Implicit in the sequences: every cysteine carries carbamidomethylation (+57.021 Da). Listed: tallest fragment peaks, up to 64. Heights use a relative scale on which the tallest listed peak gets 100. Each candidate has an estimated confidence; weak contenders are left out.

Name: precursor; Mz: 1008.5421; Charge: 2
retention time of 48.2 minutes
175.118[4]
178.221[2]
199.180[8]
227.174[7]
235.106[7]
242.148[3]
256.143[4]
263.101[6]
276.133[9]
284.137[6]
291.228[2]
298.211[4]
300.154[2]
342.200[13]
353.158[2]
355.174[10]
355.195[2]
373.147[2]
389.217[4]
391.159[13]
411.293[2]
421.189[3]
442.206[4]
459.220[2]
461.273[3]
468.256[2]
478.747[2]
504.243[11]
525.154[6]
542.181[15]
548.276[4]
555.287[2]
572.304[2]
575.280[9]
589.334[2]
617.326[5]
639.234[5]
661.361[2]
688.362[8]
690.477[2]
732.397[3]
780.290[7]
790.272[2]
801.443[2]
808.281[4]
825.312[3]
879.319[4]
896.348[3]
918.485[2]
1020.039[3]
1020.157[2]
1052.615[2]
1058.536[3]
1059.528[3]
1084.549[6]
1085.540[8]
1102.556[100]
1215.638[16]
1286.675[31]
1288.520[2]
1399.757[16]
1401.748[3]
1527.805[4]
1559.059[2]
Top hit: LIDFQIAIPSWALGTGGTR [near certain, 99%]
Calculated mass: 2015.0840 Da
Error: -7.1 ppm
Matched intensity: 69%
Backbone bonds with an ion: 12 of 18
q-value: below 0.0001
Source protein: Xylose isomerase domain protein TIM barrel (Fjoh_4214, A5FC43)
Position in protein: 40-58
Protein's organism: Flavobacterium johnsoniae
Measured neutral mass: 2015.070 Da
Order not shown by the fragments: P9-S10, G14-T18
Fragment annotation:
175.118 → y1+
199.180 → a2+
227.174 → b2+
235.106 → int. DF-CO
242.148 → int. QI
263.101 → int. DF
276.133 → int. FQ
298.211 → int. IAI
342.200 → b3+
389.217 → int. FQI
391.159 → int. DFQ
442.206 → int. PSWA
504.243 → int. IDFQ
548.276 → y6+
555.287 → int. PSWAL
589.334 → a5+
617.326 → b5+
661.361 → y7+
732.397 → y8+
801.443 → b7+
918.485 → y9+
1084.549 → y11-H2O+
1085.540 → y11-NH3+
1102.556 → y11+
1215.638 → y12+
1286.675 → y13+
1399.757 → y14+
1527.805 → y15+

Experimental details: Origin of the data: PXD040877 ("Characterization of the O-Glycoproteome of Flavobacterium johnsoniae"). The sample analysed here came from Flavobacterium johnsoniae UW101. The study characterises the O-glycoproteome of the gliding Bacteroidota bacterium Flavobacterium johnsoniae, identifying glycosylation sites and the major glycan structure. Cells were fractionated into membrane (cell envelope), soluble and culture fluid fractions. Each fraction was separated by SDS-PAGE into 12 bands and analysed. Experimental condition: strain: UW101; material: soluble fraction; extract: SDS-PAGE gel bands, trypsin digest. Protease for the digest: trypsin. Data acquired on Orbitrap Fusion Lumos.